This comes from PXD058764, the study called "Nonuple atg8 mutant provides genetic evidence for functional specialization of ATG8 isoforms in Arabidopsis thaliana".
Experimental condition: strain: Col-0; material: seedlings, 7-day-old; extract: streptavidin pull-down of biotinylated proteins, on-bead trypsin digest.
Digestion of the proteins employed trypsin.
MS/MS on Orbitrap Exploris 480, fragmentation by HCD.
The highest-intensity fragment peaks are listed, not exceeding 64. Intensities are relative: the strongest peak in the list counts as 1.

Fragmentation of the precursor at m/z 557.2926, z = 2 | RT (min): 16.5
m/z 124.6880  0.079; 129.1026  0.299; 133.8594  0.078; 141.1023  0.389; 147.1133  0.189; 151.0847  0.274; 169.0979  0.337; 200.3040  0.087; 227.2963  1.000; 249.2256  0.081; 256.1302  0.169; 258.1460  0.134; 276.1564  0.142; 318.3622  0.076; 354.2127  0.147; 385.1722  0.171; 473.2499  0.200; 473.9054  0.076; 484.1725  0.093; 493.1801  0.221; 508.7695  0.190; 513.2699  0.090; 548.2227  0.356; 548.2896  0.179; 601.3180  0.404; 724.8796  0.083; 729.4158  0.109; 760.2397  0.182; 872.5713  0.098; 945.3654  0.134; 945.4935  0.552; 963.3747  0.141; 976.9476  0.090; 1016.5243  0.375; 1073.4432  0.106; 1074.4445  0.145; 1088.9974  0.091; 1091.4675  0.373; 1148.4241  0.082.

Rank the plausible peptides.
1. PASEKPVEEK | very high

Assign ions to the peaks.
[(147.1133, "y(1)"), (276.1564, "y(2)"), (601.3180, "y(5)"), (729.4158, "y(6)"), (945.4935, "y(8)"), (473.2499, "y(8)^2"), (1016.5243, "y(9)"), (508.7695, "y(9)^2"), (169.0979, "b(2)"), (256.1302, "b(3)"), (385.1722, "b(4)"), (513.2699, "b(5)"), (129.1026, "y(1)-H2O"), (258.1460, "y(2)-H2O"), (151.0847, "b(2)-H2O"), (141.1023, "a(2)"), (548.2896, "precursor-H2O^2")]

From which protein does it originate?
Histone H2B.11 (At5g59910, P40283), residues 14 to 23.

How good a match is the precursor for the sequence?
Referenced to the computed m/z of 557.2930, the error is -0.6 ppm.